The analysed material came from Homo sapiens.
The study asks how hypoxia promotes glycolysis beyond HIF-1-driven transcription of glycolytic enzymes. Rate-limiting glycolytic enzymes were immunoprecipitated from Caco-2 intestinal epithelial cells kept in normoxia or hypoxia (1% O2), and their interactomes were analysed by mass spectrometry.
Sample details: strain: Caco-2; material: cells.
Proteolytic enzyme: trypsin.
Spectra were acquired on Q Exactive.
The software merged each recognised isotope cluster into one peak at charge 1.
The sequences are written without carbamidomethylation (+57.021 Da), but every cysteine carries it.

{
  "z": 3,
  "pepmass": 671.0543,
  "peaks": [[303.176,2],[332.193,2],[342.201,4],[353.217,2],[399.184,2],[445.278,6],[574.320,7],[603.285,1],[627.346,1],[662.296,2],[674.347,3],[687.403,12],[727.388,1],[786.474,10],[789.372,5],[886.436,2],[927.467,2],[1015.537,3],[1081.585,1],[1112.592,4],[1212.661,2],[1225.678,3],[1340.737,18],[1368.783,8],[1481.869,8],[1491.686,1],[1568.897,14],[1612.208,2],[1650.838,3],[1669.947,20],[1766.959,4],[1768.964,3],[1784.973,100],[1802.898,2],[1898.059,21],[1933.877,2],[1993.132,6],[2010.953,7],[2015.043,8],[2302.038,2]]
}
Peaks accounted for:
332.193 y3
342.201 b3
445.278 y4
574.320 y5
687.403 y6
786.474 y7
1015.537 b9
1112.592 b10
1225.678 b11
1368.783 y12
1481.869 y13
1568.897 y14
1669.947 y15
1766.959 y16-H2O
1784.973 y16
1898.059 y17
Candidate: IIDTSLTRDPLVIELGQK (0.99)
PTMs: none
Chemical formula: C89H155N23O29
Backbone bonds with an ion: 13 of 17
Taxon: Homo sapiens
Precursor neutral mass: 2010.141 Da